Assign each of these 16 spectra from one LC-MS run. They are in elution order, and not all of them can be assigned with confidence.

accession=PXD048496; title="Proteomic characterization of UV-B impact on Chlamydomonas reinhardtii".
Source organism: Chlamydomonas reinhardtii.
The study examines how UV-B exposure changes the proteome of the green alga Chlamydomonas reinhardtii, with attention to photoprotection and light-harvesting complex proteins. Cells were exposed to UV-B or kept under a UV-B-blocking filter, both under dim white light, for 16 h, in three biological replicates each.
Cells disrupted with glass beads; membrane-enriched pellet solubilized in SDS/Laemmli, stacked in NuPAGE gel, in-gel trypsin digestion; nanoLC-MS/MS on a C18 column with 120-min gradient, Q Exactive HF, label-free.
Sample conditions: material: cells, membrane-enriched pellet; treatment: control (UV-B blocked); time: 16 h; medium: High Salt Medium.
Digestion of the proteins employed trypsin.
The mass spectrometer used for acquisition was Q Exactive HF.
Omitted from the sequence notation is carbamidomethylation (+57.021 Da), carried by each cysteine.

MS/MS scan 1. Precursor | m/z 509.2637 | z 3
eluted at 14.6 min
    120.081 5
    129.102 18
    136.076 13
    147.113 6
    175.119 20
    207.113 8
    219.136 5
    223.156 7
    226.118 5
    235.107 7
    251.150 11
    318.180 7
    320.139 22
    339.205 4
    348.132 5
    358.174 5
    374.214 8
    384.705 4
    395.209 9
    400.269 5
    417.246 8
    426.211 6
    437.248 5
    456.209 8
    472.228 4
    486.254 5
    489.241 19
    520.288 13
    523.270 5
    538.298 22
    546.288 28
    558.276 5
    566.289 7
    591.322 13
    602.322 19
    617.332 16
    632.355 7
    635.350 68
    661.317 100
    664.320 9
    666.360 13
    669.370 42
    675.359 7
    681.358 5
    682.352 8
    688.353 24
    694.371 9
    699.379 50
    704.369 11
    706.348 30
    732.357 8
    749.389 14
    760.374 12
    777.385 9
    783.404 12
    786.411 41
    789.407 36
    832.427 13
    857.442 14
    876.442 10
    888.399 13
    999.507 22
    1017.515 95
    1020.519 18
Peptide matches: {"HLPTAADANPTVYR": 0.99}
Precursor mass error: +0.5 ppm
Protein: 60S ribosomal protein L18a (CHLRE_01g047750v5, A8HN50)
Order taken from the database: H1-L2, P3-A5, V12-Y13
Annotated peaks:
| m/z | ion |
|---|---|
| 175.119 | y1 |
| 437.248 | y3 |
| 538.298 | y4 |
| 635.350 | y5 |
| 318.180 | y5^2 |
| 749.389 | y6 |
| 251.150 | b2 |
| 520.288 | b5 |
| 591.322 | b6 |
| 706.348 | b7 |
| 777.385 | b8 |
| 617.332 | y5-18 |
| 732.357 | y6-17 |
| 223.156 | a2 |
| 456.209 | int(PTAAD) |
| 136.076 | immonium Y |

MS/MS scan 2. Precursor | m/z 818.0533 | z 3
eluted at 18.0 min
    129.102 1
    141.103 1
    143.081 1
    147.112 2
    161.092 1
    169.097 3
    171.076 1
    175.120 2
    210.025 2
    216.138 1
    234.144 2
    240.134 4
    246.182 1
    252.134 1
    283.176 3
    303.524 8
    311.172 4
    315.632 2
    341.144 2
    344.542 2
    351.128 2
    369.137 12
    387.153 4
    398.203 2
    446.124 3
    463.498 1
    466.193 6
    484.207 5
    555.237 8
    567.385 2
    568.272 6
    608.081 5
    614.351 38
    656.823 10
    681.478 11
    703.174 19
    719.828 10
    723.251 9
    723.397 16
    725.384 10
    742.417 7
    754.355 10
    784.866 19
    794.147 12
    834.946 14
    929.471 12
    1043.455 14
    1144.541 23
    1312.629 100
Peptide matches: {"(-17.03)-QSSTPAPAAASSTPATDGEQPAAEVK": 0.90}
Precursor mass error: -0.8 ppm
Protein: Uncharacterized protein (CHLRE_02g111800v5, A0A2K3E312)
Order taken from the database: Q1-T4, P7-T13, P14-A15, T16-E19, P21-E24
Annotated peaks:
| m/z | ion |
|---|---|
| 147.112 | y1 |
| 246.182 | y2 |
| 614.351 | y6 |
| 742.417 | y7 |
| 1144.541 | y11 |
| 1312.629 | y13 |
| 656.823 | y13^2 |
| 387.153 | b4 |
| 484.207 | b5 |
| 555.237 | b6 |
| 129.102 | y1-18 |
| 725.384 | y7-17 |
| 369.137 | b4-18 |
| 466.193 | b5-18 |
| 171.076 | a2 |
| 141.103 | int(PA-28) |
| 143.081 | int(AA) |
| 169.097 | int(PA) |
| 240.134 | int(APA) |
| 311.172 | int(APAA) |
| 398.203 | int(PAAAS) |

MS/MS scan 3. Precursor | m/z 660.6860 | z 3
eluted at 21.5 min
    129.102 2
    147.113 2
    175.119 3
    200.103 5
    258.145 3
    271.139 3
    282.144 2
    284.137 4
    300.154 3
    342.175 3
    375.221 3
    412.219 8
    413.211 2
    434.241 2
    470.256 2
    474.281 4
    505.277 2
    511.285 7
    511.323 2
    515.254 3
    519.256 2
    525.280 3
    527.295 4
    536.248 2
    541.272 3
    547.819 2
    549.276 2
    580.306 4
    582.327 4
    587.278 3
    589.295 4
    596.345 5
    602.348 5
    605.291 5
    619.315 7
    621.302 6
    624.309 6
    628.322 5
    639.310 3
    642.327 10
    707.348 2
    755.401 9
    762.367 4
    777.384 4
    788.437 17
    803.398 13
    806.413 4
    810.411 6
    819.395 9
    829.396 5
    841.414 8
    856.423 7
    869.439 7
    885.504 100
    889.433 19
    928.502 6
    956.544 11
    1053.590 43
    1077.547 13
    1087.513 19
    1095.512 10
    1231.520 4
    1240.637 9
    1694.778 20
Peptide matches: {"AQAAAQTVDAPAPSVQVVEK": 0.99}
Precursor mass error: +1.9 ppm
Protein: Uncharacterized protein (CHLRE_06g278255v5, A0A2K3DPC8)
Order taken from the database: A1-Q2, V8-D9, S14-V15, Q16-V17, V18-E19
Annotated peaks:
| m/z | ion |
|---|---|
| 147.113 | y1 |
| 375.221 | y3 |
| 602.348 | y5 |
| 788.437 | y7 |
| 885.504 | y8 |
| 956.544 | y9 |
| 1053.590 | y10 |
| 527.295 | y10^2 |
| 200.103 | b2 |
| 271.139 | b3 |
| 342.175 | b4 |
| 413.211 | b5 |
| 541.272 | b6 |
| 642.327 | b7 |
| 856.423 | b9 |
| 129.102 | y1-18 |
| 258.145 | y2-18 |
| 470.256 | y9-17^2 |
| 624.309 | b7-18 |
| 1077.547 | b12-18 |
| 412.219 | int(PSVQ) |
| 511.285 | int(PSVQV) |
| 580.306 | int(PAPSVQ) |

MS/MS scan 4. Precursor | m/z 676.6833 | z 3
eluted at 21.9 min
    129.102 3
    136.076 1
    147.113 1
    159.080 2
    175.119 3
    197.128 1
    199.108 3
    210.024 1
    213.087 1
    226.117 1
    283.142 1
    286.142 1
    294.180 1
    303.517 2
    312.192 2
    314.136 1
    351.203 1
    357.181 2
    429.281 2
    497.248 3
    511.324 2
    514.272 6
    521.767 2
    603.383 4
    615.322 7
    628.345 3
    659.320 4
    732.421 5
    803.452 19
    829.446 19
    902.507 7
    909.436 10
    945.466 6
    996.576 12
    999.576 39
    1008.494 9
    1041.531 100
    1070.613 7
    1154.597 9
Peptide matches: {"GAGGQDSEQKAPVAETLTLR": 0.90}
Precursor mass error: -0.1 ppm
Protein: Flagellar-associated protein (CHLRE_02g095110v5, A8JEJ6)
Order taken from the database: G1-Q5, D6-K10, P12-V13, T16-L19
Annotated peaks:
| m/z | ion |
|---|---|
| 175.119 | y1 |
| 603.383 | y5 |
| 732.421 | y6 |
| 803.452 | y7 |
| 999.576 | y9 |
| 1070.613 | y10 |
| 829.446 | y15^2 |

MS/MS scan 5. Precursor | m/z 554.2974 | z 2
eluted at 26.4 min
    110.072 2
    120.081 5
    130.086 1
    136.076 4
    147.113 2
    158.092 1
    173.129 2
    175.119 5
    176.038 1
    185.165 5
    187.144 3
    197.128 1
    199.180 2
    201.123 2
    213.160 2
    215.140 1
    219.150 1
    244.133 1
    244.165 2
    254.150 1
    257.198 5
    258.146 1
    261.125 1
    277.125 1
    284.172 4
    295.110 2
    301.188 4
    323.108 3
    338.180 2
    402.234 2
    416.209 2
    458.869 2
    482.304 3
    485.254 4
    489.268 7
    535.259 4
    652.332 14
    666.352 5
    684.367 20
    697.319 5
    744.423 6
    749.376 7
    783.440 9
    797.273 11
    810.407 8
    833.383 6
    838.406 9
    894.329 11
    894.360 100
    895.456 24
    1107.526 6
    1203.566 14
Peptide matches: {"IVGWYSTGPK": 0.90}
Precursor mass error: +3.8 ppm
Protein: Uncharacterized protein (CHLRE_06g278256v5, A8J8V5)
Order taken from the database: I1-V2
Annotated peaks:
| m/z | ion |
|---|---|
| 147.113 | y1 |
| 244.165 | y2 |
| 301.188 | y3 |
| 402.234 | y4 |
| 489.268 | y5 |
| 652.332 | y6 |
| 838.406 | y7 |
| 213.160 | b2 |
| 130.086 | y1-17 |
| 185.165 | a2 |
| 136.076 | immonium Y |

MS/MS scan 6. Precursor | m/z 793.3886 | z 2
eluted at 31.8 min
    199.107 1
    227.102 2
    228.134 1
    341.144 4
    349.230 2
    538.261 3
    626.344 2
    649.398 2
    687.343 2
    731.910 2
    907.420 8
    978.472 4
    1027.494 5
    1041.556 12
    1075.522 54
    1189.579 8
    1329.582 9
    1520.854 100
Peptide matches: {"AVPENPAGYSYYVR": 0.90}
Precursor mass error: +3.4 ppm
Protein: Uncharacterized protein (CHLRE_06g278169v5, A8J927)
Order taken from the database: A1-E4, G8-Y9, S10-R14
Annotated peaks:
| m/z | ion |
|---|---|
| 687.343 | y5 |
| 907.420 | y7 |
| 978.472 | y8 |
| 1075.522 | y9 |
| 538.261 | y9^2 |
| 1189.579 | y10 |
| 341.144 | int(PEN) |

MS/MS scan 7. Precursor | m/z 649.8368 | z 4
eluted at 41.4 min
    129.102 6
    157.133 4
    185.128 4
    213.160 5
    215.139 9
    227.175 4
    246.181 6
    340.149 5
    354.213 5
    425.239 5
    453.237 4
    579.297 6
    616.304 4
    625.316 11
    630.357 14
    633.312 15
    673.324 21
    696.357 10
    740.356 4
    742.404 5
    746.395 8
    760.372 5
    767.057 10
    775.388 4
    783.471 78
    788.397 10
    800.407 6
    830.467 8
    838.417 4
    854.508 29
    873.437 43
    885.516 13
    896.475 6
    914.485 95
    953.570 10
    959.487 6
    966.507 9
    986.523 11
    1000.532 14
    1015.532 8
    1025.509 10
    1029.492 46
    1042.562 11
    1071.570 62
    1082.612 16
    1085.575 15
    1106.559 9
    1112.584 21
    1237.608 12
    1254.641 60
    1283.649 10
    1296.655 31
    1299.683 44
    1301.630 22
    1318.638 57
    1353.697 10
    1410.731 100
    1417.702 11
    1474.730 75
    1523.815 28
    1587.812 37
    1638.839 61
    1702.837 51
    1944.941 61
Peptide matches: {"LANPGAKPGIEVEYKGFEATYDVK": 0.90}
Precursor mass error: -1.5 ppm
Order taken from the database: L1-A2, N3-K7, P8-Y14, G16-E18, T20-D22, V23-K24
Annotated peaks:
| m/z | ion |
|---|---|
| 246.181 | y2 |
| 625.316 | y5 |
| 696.357 | y6 |
| 1029.492 | y9 |
| 579.297 | y10^2 |
| 1944.941 | y17 |
| 185.128 | b2 |
| 986.523 | b19^2 |
| 129.102 | y1-18 |
| 157.133 | a2 |

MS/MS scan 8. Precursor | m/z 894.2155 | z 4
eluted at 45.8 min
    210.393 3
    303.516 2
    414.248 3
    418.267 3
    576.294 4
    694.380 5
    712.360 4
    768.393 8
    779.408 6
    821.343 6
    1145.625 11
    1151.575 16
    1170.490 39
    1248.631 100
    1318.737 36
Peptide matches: {"LTPEQAHALALGPQSGQAAAAAGITPPASQGPAEAAPR": 0.60, "something unlisted": 0.40}
Annotated peaks:
| m/z | ion |
|---|---|
| 414.248 | y4 |
| 768.393 | y8 |
| 1151.575 | y12 |
| 576.294 | y12^2 |
| 1248.631 | y13 |
| 1145.625 | b11 |

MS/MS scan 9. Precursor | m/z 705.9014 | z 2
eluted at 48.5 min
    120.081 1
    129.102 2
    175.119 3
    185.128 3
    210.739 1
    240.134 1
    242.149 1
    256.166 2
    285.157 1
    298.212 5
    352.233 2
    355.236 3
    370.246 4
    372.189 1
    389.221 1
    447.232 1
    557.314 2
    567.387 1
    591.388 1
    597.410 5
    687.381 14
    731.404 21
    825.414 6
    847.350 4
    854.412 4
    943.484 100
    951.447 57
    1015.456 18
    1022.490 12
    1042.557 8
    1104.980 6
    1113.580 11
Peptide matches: {"IALAVPDSGGIIER": 0.90}
Precursor mass error: +0.3 ppm
Order taken from the database: I1-A2, P6-D7, S8-E13
Annotated peaks:
| m/z | ion |
|---|---|
| 175.119 | y1 |
| 731.404 | y7 |
| 943.484 | y9 |
| 1042.557 | y10 |
| 1113.580 | y11 |
| 185.128 | b2 |
| 298.212 | b3 |
| 256.166 | int(ALA) |
| 355.236 | int(ALAV) |

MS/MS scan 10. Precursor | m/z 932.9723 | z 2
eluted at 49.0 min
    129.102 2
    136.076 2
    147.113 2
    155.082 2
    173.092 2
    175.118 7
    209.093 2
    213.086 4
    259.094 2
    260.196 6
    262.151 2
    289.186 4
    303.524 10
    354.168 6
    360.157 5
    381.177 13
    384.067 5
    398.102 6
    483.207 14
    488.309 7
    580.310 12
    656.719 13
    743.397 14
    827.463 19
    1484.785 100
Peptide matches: {"(-17.03)-QPATPDFGLQTTHEVIK": 0.90}
Precursor mass error: -3.6 ppm
Protein: Uncharacterized protein (CHLRE_16g657350v5, A8J8I4)
Order taken from the database: Q1-P2, A3-T4, P5-Q10, T11-H13, E14-V15
Annotated peaks:
| m/z | ion |
|---|---|
| 147.113 | y1 |
| 260.196 | y2 |
| 488.309 | y4 |
| 827.463 | y7 |
| 1484.785 | y13 |
| 209.093 | b2 |
| 381.177 | b4 |
| 129.102 | y1-18 |
| 155.082 | int(AT-18) |
| 173.092 | int(AT) |
| 213.086 | int(PD) |
| 360.157 | int(PDF) |

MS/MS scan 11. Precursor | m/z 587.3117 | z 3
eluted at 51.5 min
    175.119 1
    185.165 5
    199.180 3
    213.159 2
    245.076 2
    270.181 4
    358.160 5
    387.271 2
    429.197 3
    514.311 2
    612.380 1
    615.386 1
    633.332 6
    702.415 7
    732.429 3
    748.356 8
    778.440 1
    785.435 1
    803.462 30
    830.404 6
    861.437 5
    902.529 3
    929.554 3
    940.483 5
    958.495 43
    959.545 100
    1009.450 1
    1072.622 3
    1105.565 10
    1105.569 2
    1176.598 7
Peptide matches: {"IIDELAFPIDTNDRK": 0.90}
Precursor mass error: -1.1 ppm
Protein: T-complex protein 1 subunit gamma (CHLRE_10g443250v5, A8II42)
Order taken from the database: I1-L5, T11-K15
Annotated peaks:
| m/z | ion |
|---|---|
| 633.332 | y5 |
| 748.356 | y6 |
| 861.437 | y7 |
| 958.495 | y8 |
| 1105.565 | y9 |
| 1176.598 | y10 |
| 940.483 | y8-18 |
| 199.180 | a2 |
| 358.160 | int(IDE) |
| 429.197 | int(DELA) |
Apparently also in the isolation window: VIGVTSLDIVR (2+), giving y1 175.119, b2 213.159, b3 270.181, y3 387.271, y5 615.386, y6 702.415, b8 785.435, y7 803.462, y8 902.529, y9 959.545

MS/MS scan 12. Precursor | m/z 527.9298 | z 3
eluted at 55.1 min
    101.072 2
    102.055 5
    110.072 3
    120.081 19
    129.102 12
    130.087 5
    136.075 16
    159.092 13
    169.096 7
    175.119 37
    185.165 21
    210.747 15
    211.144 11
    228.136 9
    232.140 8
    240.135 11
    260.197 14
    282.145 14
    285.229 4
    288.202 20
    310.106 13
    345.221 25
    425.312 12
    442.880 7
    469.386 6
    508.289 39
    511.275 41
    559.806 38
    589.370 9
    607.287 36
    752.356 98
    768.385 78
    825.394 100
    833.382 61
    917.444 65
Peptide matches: {"TGDQLTTLDEYIGR": 0.90}
Precursor mass error: -0.4 ppm
Protein: Heat shock protein 90B (HSP90B, A0A220IUF1)
Order taken from the database: T1-L8, D9-E10
Annotated peaks:
| m/z | ion |
|---|---|
| 175.119 | y1 |
| 232.140 | y2 |
| 345.221 | y3 |
| 508.289 | y4 |
| 752.356 | y6 |
| 101.072 | immonium Q |
| 102.055 | immonium E |
| 136.075 | immonium Y |

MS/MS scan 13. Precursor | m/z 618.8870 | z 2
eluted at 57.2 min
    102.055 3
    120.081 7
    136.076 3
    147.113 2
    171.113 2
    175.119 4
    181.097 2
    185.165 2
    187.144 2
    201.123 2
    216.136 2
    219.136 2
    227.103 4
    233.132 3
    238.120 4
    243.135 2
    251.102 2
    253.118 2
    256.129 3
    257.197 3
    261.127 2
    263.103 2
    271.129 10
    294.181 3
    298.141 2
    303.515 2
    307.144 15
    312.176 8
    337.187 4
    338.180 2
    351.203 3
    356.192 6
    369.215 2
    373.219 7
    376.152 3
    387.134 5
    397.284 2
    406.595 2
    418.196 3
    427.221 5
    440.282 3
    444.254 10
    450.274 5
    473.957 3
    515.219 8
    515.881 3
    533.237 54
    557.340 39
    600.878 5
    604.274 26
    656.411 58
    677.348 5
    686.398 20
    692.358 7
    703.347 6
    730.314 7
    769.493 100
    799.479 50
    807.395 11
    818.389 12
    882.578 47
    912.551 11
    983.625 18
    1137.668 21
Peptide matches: {"VGPTLLVLAPTR": 0.99}
Precursor mass error: -0.6 ppm
Protein: RNA helicase (CHLRE_01g021600v5, A0A2K3E652)
Order taken from the database: V1-P3, P10-T11
Annotated peaks:
| m/z | ion |
|---|---|
| 175.119 | y1 |
| 373.219 | y3 |
| 444.254 | y4 |
| 557.340 | y5 |
| 656.411 | y6 |
| 769.493 | y7 |
| 882.578 | y8 |
| 983.625 | y9 |
| 356.192 | y3-17 |
| 337.187 | b4-18 |
| 450.274 | b5-18 |
| 238.120 | int(GPT-18) |
| 256.129 | int(GPT) |
| 369.215 | int(GPTL) |

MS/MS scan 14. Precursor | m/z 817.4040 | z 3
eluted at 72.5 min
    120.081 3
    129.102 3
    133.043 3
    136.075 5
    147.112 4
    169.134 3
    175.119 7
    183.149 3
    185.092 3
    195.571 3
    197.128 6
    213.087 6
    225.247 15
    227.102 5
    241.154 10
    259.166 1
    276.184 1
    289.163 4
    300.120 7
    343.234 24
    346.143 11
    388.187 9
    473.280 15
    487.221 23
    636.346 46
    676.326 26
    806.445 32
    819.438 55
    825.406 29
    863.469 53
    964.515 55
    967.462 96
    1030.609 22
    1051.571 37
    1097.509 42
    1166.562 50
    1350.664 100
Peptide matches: {"ISPDPVFLACPSDSTGGIYAINR": 0.90}
Precursor mass error: -1.9 ppm
Protein: Clathrin heavy chain (CHLRE_02g101400v5, A0A2K3E2B8)
Order taken from the database: I1-C10, P11-S12, D13-S14, G17-I18, A20-I21
Annotated peaks:
| m/z | ion |
|---|---|
| 175.119 | y1 |
| 289.163 | y2 |
| 473.280 | y4 |
| 636.346 | y5 |
| 806.445 | y7 |
| 863.469 | y8 |
| 964.515 | y9 |
| 1166.562 | y11 |
| 1350.664 | y13 |
| 169.134 | int(PV-28) |
| 185.092 | int(SP) |
| 197.128 | int(PV) |
| 213.087 | int(PD) |
| 300.120 | int(SPD) |
| 120.081 | immonium F |
| 133.043 | immonium C(cam) |
| 136.075 | immonium Y |

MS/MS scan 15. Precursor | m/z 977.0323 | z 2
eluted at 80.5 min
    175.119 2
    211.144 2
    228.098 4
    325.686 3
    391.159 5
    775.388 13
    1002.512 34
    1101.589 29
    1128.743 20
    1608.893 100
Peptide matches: {"SGTVPTPLVVGLGAACAVAGR": 0.90}
Precursor mass error: -0.7 ppm
Protein: cysteine desulfurase (CHLRE_02g146250v5, A0A2K3E3W0)
Order taken from the database: S1-V4, P5-V9, G11-G13, A14-G20
Annotated peaks:
| m/z | ion |
|---|---|
| 175.119 | y1 |
| 775.388 | y8 |
| 1002.512 | y11 |
| 1101.589 | y12 |
| 1608.893 | y17 |
| 228.098 | b3-18 |
| 211.144 | int(PL) |

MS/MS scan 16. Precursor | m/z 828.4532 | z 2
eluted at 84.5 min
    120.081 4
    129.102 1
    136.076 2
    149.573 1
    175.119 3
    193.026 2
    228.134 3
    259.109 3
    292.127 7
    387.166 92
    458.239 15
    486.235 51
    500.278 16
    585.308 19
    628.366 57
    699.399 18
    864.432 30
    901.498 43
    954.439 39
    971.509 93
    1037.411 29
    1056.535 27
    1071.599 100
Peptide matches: {"(-17.03)-QFQVVVATTAPLAEAK": 0.90}
Precursor mass error: -0.7 ppm
Protein: E1 ubiquitin-activating enzyme (CHLRE_09g386400v5, A8J1C1)
Order taken from the database: Q1-F2, V6-A7, P11-K16
Annotated peaks:
| m/z | ion |
|---|---|
| 628.366 | y6 |
| 699.399 | y7 |
| 901.498 | y9 |
| 1071.599 | y11 |
| 259.109 | b2 |
| 387.166 | b3 |
| 486.235 | b4 |
| 585.308 | b5 |
| 129.102 | y1-18 |
| 458.239 | a4 |
| 228.134 | int(QV) |
| 120.081 | immonium F |